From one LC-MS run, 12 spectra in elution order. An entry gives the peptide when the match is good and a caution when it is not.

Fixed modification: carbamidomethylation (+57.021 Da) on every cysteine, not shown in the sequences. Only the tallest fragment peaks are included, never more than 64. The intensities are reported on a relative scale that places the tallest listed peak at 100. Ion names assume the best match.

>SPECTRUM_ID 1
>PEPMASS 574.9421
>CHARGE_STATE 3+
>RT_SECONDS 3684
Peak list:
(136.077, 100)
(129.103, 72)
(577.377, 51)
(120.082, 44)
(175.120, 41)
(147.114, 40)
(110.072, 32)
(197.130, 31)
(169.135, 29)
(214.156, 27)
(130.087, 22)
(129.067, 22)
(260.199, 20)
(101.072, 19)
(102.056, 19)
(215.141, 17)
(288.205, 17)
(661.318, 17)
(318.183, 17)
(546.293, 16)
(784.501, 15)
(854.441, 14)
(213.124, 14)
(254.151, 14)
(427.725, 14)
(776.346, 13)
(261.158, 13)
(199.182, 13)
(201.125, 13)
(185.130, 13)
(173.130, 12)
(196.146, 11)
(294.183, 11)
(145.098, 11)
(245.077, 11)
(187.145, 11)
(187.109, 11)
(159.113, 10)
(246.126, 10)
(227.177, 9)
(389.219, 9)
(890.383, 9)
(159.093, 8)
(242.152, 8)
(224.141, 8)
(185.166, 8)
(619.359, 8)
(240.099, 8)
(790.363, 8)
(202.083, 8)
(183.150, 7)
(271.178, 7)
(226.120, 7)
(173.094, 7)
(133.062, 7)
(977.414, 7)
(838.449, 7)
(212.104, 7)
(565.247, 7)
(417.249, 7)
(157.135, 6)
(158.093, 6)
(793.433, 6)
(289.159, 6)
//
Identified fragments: y1 +R 175.120; y2 +I 288.205; y3 +E 417.249; y4 +E 546.293; y5 +D 661.318; y6 +D 776.346; y7 +N 890.383; y8 +S 977.414; b2 +QI 242.152; y1-NH3 158.093; y2-NH3 271.178; b2-H2O 224.141; a1 101.072; a2 214.156; PVG internal 254.151; Imm-E 102.056; Imm-Y 136.077
Matches: {"QIPVGYSSNDDEEIR isolated at M+1": "secure"}
Calculated monoisotopic mass: 1720.7904 Da | Cleavages seen: 9 of 14 | Protein match: pH-responsive protein 1 (PHR1, P43076) | Measured neutral mass: 1721.804 Da (M+1 peak)

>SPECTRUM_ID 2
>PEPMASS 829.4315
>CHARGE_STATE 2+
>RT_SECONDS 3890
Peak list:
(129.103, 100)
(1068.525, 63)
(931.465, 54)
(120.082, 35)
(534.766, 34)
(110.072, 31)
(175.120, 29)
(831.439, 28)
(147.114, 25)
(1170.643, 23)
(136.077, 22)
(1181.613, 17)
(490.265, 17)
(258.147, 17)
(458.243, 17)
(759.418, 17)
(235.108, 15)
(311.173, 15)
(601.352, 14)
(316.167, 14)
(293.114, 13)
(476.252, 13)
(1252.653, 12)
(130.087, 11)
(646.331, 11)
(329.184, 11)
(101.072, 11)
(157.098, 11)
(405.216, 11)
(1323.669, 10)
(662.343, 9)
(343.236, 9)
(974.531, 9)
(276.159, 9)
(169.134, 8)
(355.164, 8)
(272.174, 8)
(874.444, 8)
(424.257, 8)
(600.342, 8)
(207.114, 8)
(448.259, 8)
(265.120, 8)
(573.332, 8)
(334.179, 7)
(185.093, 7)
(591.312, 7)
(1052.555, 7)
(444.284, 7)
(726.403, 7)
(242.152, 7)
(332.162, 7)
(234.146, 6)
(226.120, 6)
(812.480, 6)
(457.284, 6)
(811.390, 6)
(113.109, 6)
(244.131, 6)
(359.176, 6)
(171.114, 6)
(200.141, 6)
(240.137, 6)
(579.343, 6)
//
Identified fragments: y1 +R 175.120; y5 646.331; y6 +L 759.418; y7 +D 874.444; y8 +G 931.465; y9 +H 1068.525; y9++ 534.766; y10 +I 1181.613; y10++ 591.312; y11 +A 1252.653; y12 +A 1323.669; y12++ 662.343; b2 +FS 235.108; b3 +V 334.179; b4 +A 405.216; b5 +A 476.252; b7 +IH 726.403; b3-H2O 316.167; b5-H2O 458.243; a2 207.114; a5 448.259; VA internal 171.114; SVA-H2O internal 240.137; VAA internal 242.152; SVA internal 258.147; LSQ-H2O internal 311.173; LSQ internal 329.184; Imm-Q 101.072; Imm-H 110.072; Imm-F 120.082
Matches: {"FSVAAIHGDLSQQQR isolated at M+1": "secure"}
Calculated monoisotopic mass: 1655.8380 Da | Cleavages seen: 10 of 14 | Protein match: ATP-dependent RNA helicase DBP3 (DBP3, Q5APT8) | Measured neutral mass: 1656.848 Da (M+1 peak)

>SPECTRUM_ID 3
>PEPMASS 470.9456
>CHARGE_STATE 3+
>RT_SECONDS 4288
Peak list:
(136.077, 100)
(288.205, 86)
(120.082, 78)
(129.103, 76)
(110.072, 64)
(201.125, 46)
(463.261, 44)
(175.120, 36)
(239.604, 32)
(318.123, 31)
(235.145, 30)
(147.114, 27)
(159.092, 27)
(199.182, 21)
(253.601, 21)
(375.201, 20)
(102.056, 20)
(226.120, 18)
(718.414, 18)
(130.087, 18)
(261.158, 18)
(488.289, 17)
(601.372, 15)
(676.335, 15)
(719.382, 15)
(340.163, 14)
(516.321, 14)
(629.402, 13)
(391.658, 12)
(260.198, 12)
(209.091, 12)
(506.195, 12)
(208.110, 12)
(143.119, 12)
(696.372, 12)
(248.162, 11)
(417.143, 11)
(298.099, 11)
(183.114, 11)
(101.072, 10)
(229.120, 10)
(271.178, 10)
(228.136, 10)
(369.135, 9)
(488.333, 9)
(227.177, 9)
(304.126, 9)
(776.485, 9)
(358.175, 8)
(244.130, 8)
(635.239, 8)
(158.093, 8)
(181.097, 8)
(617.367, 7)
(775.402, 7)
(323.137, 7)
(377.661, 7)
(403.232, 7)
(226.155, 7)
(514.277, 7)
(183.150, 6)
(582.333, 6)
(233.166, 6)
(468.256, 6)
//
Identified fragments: y1 +K 147.114; y2 +N 261.158; y3 +N 375.201; y4 +I 488.289; y5 +L 601.372; b2 +DL 229.120; b5 +KPQ 582.333; b6 +N 696.372; y1-H2O 129.103; y1-NH3 130.087; y2-NH3 244.130; y3-NH3 358.175; a2 201.125; Imm-Q 101.072
Matches: {"DLKPQNLLINNK isolated at M+1": "secure"}
Calculated monoisotopic mass: 1408.8038 Da | Cleavages seen: 8 of 11 | Measured neutral mass: 1409.815 Da (M+1 peak)

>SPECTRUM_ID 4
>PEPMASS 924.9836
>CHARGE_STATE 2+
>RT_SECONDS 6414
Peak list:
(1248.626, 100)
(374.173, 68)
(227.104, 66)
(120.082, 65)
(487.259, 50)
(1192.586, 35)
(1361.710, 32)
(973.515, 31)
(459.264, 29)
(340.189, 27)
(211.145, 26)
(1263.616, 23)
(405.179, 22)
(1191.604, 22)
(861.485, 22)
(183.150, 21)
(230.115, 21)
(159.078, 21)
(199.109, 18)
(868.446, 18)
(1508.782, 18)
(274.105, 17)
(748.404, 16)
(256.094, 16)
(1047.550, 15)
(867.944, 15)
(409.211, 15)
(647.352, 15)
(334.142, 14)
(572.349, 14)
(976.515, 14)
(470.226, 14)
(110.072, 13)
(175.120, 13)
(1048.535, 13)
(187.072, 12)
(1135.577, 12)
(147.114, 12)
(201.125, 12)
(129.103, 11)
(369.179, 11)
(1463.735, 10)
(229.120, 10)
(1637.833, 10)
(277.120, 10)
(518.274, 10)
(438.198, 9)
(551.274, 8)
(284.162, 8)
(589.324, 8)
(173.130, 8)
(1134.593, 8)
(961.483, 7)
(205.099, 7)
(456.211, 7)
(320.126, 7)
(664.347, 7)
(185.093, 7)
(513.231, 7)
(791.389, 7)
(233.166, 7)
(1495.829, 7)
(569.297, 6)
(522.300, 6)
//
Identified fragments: y1 +R 175.120; y6 647.352; y7 +T 748.404; y8 +L 861.485; y9 +D 976.515; y10 +A 1047.550; y11 +S 1134.593; y12 +G 1191.604; y13 +G 1248.626; y14 +I 1361.710; y15 +F 1508.782; y16 +E 1637.833; y17++ +P 867.944; b2 +IP 211.145; b3 +E 340.189; b4 +F 487.259; a2 183.150; a4 459.264; SA internal 159.078; AD internal 187.072; PE-CO internal 199.109; DL-CO internal 201.125; PE internal 227.104; DL internal 229.120; SAD-H2O internal 256.094; SAD internal 274.105; EF internal 277.120; PEF internal 374.173; Imm-F 120.082; y17++ isotope 868.446
Matches: {"IPEFIGGSADLTGSNLTR isolated at M+1": "secure"}
Calculated monoisotopic mass: 1846.9425 Da | Cleavages seen: 13 of 17 | Measured neutral mass: 1847.953 Da (M+1 peak)

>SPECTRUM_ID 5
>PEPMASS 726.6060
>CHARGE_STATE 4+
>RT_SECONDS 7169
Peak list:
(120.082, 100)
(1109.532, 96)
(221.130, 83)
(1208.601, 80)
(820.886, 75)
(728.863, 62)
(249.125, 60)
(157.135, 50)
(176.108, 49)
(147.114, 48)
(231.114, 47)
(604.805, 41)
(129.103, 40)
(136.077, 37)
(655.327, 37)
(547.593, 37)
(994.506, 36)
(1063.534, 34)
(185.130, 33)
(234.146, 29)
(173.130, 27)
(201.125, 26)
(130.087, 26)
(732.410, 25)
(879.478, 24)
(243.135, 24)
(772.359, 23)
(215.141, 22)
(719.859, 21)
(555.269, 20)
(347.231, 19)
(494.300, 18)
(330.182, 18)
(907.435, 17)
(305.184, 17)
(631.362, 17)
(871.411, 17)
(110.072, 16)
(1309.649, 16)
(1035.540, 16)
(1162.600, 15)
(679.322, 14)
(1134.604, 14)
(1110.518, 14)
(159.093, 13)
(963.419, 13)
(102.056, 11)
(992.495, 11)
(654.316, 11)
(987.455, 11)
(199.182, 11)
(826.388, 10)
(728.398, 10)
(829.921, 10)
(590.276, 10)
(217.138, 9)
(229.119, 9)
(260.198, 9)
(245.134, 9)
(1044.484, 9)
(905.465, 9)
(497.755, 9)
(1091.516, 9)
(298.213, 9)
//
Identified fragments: y1 +K 147.114; y2 +S 234.146; y3 +A 305.184; y6 +GYE 654.316; y12++ 679.322; y14++ +GE 772.359; y15++ +P 820.886; y15+++ 547.593; y16++ +T 871.411; y23+++ 826.388; b2 +AL 185.130; b3 +L 298.213; b8 905.465; b9 +S 992.495; b10 +A 1063.534; b11 +V 1162.600; y1-H2O 129.103; y1-NH3 130.087; a2 157.135; a10 1035.540; a11 1134.604; Imm-E 102.056; Imm-Y 136.077
Matches: {"ALLELLDDSAVTPGETRPAYDGYEASK with a sodium ion in place of a proton (+21.982 Da); the site is not settled": "probable"}
Protein match: Lipid-binding protein (PIL1, A0A1D8PDD1) | Measured neutral mass: 2902.395 Da

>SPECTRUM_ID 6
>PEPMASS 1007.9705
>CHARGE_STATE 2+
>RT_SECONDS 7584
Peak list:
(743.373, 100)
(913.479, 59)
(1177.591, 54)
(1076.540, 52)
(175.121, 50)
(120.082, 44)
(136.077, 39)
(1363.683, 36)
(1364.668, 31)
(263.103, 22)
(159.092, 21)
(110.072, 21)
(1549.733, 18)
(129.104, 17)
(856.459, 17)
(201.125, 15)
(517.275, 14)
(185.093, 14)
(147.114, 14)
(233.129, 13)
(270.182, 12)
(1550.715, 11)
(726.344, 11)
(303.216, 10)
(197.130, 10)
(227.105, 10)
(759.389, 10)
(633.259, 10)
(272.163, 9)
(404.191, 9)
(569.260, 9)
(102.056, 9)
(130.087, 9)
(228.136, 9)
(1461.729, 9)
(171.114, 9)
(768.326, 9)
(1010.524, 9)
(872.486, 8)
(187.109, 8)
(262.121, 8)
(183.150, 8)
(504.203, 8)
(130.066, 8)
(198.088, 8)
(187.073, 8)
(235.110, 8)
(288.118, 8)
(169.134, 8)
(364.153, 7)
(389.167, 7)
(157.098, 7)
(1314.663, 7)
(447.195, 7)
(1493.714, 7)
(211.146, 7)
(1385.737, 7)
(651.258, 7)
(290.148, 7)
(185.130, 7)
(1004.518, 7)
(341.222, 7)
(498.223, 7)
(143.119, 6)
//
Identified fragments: y1 +R 175.121; y2 +D 290.148; y3 +N 404.191; y4 +L 517.275; y6 +PE 743.373; y7 +L 856.459; y8 +G 913.479; y9 +Y 1076.540; y10 +T 1177.591; y11 +W 1363.683; y13 +GE 1549.733; b2 +FD 263.103; b3 +T 364.153; b6 +TGE 651.258; y6-NH3 726.344; b4-H2O 447.195; b6-H2O 633.259; a2 235.110; GL-CO internal 143.119; GL internal 171.114; LP-CO internal 183.150; GE internal 187.073; LP internal 211.146; PE internal 227.105; LN internal 228.136; TGE internal 288.118; TTGE internal 389.167; PELND internal 569.260; Imm-E 102.056; Imm-F 120.082; Imm-Y 136.077; Imm-W 159.092
Matches: {"FDTTGEWTYGLPELNDR isolated at M+1": "secure"}
Calculated monoisotopic mass: 2012.9116 Da | Cleavages seen: 13 of 16 | Measured neutral mass: 2013.926 Da (M+1 peak)

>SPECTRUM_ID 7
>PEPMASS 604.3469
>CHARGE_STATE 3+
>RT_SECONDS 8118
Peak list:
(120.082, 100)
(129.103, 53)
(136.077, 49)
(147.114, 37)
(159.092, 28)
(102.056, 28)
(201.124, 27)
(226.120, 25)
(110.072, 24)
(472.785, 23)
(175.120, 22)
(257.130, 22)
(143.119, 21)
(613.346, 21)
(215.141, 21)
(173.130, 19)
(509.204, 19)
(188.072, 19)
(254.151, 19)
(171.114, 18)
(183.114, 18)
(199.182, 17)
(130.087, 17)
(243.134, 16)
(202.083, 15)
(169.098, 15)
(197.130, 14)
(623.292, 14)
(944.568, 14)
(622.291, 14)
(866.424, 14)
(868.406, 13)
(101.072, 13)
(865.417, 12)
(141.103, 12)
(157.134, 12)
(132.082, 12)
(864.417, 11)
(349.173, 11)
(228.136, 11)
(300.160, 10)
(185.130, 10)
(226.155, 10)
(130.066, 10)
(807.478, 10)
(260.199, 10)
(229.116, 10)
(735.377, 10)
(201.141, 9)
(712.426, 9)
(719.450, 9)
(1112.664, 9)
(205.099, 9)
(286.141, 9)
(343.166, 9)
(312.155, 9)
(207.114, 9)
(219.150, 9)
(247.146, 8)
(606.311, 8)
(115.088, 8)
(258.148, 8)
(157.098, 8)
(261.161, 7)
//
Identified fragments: y1 +K 147.114; y6 719.450; y8 +PQ 944.568; y8++ 472.785; y10 +PA 1112.664; b3 +GDL 286.141; b4 +G 343.166; y1-H2O 129.103; y1-NH3 130.087; a3 258.148; Imm-Q 101.072; Imm-E 102.056; Imm-F 120.082
Matches: {"GDLGIEIPAPQVFVVQK isolated at M+1": "favoured"}
Measured neutral mass: 1810.019 Da (M+1 peak)

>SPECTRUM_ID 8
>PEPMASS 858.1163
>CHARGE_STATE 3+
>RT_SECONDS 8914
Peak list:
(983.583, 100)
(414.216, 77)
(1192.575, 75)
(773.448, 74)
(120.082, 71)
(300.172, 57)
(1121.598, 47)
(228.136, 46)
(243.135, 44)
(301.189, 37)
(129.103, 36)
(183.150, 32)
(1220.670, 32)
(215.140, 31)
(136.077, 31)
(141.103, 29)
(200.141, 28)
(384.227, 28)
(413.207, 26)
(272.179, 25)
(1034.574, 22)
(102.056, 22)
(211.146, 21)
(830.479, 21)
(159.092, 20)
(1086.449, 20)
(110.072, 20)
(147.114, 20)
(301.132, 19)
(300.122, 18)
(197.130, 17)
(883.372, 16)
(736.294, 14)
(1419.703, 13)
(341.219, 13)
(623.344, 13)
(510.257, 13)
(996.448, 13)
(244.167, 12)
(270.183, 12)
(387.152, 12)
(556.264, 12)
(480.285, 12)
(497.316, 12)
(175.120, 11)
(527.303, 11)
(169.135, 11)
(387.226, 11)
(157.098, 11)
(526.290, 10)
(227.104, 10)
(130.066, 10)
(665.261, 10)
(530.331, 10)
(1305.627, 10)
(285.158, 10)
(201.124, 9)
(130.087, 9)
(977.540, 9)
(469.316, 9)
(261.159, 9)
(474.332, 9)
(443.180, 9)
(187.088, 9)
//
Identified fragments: y1 +K 147.114; y4 +IIT 474.332; y7 +PSD 773.448; y7++ 387.226; y9 +PL 983.583; b2 +EL 243.135; y1-H2O 129.103; y1-NH3 130.087; a1 102.056; a2 215.140; NGI internal 285.158; PSD internal 300.122; LPSD internal 413.207; PESE internal 443.180; PLPSD internal 510.257; PSDII internal 526.290; PESEL internal 556.264; PLPSDI internal 623.344; Imm-F 120.082
Matches: {"ELFPESELTEENGIPLPSDIITK isolated at M+1": "uncertain", "ELFPESELTEEN[+0.9840]GIPLPSDIITK": "outside chance"}
Measured neutral mass: 2571.327 Da (M+1 peak)

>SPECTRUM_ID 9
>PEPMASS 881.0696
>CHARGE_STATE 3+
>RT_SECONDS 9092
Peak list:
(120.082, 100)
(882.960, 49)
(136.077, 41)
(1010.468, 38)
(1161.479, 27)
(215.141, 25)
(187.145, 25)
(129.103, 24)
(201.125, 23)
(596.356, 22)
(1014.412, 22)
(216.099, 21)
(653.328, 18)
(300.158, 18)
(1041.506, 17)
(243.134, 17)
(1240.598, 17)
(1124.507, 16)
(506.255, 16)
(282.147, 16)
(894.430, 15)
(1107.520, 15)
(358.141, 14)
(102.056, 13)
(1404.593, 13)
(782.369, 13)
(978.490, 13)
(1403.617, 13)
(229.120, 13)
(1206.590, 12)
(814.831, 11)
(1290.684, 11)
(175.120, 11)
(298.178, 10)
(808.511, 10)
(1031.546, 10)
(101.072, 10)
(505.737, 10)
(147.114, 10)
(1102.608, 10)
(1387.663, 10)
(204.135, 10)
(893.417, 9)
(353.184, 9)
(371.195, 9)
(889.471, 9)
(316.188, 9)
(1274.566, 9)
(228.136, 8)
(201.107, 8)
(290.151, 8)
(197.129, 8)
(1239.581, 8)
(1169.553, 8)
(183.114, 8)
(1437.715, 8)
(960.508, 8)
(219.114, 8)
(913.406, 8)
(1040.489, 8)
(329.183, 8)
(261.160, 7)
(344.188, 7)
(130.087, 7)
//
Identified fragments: y1 +K 147.114; y2 +G 204.135; y6 506.255; y7 +F 653.328; y8 +E 782.369; y9 +M 913.406; y10 +P 1010.468; y10++ 505.737; y11 +N 1124.507; b8 1014.412; b9 +F 1161.479; b10 +L 1274.566; b11 +E 1403.617; y1-H2O 129.103; y1-NH3 130.087; SAG internal 216.099; Imm-E 102.056; Imm-F 120.082; Imm-Y 136.077
Matches: {"KEEDYDSFFLEINPMEFGSSAGK isolated at M+1": "secure"}
Calculated monoisotopic mass: 2639.1737 Da | Cleavages seen: 12 of 22 | Protein match: AAA family ATPase (GCN20, Q5ABB0) | Measured neutral mass: 2640.187 Da (M+1 peak)

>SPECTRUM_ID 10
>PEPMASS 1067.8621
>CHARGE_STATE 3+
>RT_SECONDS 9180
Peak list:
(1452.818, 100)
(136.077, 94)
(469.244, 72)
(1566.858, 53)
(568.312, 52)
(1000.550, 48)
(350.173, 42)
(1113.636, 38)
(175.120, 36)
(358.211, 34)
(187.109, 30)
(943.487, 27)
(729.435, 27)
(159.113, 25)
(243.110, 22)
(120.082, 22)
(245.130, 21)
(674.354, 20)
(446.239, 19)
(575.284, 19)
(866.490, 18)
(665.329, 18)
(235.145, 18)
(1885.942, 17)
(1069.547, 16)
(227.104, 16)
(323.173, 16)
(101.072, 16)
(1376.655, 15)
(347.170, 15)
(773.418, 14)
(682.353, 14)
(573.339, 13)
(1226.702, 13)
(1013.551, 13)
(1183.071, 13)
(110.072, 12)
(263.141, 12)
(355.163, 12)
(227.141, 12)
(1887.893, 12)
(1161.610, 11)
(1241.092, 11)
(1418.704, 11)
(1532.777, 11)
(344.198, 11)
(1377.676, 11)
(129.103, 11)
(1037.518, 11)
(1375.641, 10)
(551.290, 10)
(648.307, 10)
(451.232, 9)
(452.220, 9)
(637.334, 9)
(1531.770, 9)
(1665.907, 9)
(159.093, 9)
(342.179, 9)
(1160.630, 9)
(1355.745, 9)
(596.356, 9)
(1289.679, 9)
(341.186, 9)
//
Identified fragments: y1 +R 175.120; y5 573.339; y7 +GV 729.435; y8 +H 866.490; y9 +F 1013.551; y10 +F 1160.630; y11 +E 1289.679; y12 +E 1418.704; y13 +L 1531.770; y16 +PEQ 1885.942; y16++ 943.487; y18++ +ST 1037.518; y20++ +YQ 1183.071; y24++ 1375.641; b2 +SV 187.109; b3 +Y 350.173; a2 159.113; PEQ internal 355.163; Imm-Q 101.072; Imm-H 110.072; Imm-F 120.082; Imm-Y 136.077; y13 isotope 1532.777
Matches: {"SVYVGNVDYQSTPEQLEEFFHGVGVIER isolated at M+3": "probable"}
Calculated monoisotopic mass: 3197.5306 Da | Cleavages seen: 15 of 27 | Protein match: RRM domain-containing protein (CAALFM_C209650WA, A0A1D8PIF0) | Measured neutral mass: 3200.564 Da (M+3 peak)

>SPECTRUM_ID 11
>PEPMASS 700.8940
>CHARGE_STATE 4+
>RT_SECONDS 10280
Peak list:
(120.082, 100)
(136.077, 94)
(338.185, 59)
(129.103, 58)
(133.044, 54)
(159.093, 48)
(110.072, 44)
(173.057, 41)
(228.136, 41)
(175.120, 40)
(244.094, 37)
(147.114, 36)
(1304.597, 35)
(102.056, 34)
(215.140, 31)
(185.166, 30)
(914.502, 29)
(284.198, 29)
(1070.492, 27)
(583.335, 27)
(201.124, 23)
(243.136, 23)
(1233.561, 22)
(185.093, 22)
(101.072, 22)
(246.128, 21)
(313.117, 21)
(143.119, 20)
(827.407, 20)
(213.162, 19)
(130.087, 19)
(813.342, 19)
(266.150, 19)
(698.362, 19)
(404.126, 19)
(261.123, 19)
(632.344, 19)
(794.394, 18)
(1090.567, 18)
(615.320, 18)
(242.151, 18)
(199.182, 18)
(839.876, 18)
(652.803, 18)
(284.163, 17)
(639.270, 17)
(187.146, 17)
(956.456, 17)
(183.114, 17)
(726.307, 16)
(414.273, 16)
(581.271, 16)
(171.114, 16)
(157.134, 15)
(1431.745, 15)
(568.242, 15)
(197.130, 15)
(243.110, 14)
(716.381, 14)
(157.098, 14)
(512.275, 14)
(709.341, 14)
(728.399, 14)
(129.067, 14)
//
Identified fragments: y1 +K 147.114; y9 1090.567; y12 +DLI 1431.745; y12++ 716.381; y16++ 914.502; b2 +IN 228.136; b6 632.344; y1-H2O 129.103; y1-NH3 130.087; b4-H2O 338.185; b6-NH3 615.320; b7-NH3 728.399; AGL internal 242.151; NAG internal 243.110; PSV-H2O internal 266.150; PSV internal 284.163; PSVID internal 512.275; Imm-E 102.056; Imm-Y 136.077
Matches: {"INAGLYILNPSVIDLIEMRPTSIEK isolated at M+1": "probable"}
Calculated monoisotopic mass: 2798.5252 Da | Cleavages seen: 6 of 24 | Protein match: Mannose-1-phosphate guanyltransferase (MPG1, O93827) | Measured neutral mass: 2799.547 Da (M+1 peak)

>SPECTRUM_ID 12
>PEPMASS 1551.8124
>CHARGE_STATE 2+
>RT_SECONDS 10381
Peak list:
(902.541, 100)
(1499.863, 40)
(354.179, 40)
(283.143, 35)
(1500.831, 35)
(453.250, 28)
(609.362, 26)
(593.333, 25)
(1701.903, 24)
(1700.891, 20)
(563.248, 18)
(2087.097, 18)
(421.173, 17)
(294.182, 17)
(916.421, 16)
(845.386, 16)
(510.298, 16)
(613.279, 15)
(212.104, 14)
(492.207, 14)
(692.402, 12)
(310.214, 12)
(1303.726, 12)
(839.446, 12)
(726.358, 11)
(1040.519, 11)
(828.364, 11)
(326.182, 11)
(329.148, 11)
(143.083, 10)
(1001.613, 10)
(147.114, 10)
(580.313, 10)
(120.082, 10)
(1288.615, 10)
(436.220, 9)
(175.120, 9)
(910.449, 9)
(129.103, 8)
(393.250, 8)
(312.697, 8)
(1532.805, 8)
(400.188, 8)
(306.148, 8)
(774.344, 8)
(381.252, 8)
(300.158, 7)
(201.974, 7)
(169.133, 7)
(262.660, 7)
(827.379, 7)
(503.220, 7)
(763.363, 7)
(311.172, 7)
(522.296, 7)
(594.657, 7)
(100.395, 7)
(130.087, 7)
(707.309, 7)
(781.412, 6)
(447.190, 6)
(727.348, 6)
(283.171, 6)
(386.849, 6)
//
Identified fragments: y1 +K 147.114; y2 +F 294.182; y3 +V 393.250; y4 +E 522.296; y5 +A 593.333; y6 +V 692.402; y8 +PI 902.541; y9 +V 1001.613; y12 +NST 1303.726; y14 +PV 1499.863; y16 +SN[+0.9840] 1701.903; b2 +AA 143.083; b4 +AD 329.148; b5 +Y 492.207; b6 +A 563.248; b8 +PN 774.344; b9 +A 845.386; b10 +A 916.421; b13 +VCI 1288.615; y1-H2O 129.103; y1-NH3 130.087; b9-H2O 827.379; b9-NH3 828.364; PN internal 212.104; APN internal 283.143; VAE internal 300.158; VPI internal 310.214; PVN internal 311.172; APNA internal 354.179; PIVA internal 381.252; AADY internal 421.173; DYAP internal 447.190; PNAAV internal 453.250; PIVAE internal 510.298; PIVAEV internal 609.362; PNAAVC internal 613.279; Imm-F 120.082
Matches: {"AAADYAPNAAVCIISN[+0.9840]PVNSTVPIVAEVFK": "uncertain", "AAADYAPNAAVCIISNPVNSTVPIVAEVFK isolated at M+1": "outside chance"}
Protein match: Malate dehydrogenase (MDH1-1, Q5AMP4) | Measured neutral mass: 3101.610 Da

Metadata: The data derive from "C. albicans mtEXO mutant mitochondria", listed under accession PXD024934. Taxonomy: Candida albicans. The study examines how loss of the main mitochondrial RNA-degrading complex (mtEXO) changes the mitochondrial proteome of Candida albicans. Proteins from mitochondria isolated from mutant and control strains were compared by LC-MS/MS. Experimental condition: material: isolated mitochondria; extract: FASP trypsin digest. Digested with trypsin. Instrument: LTQ Orbitrap Elite; fragmentation: HCD.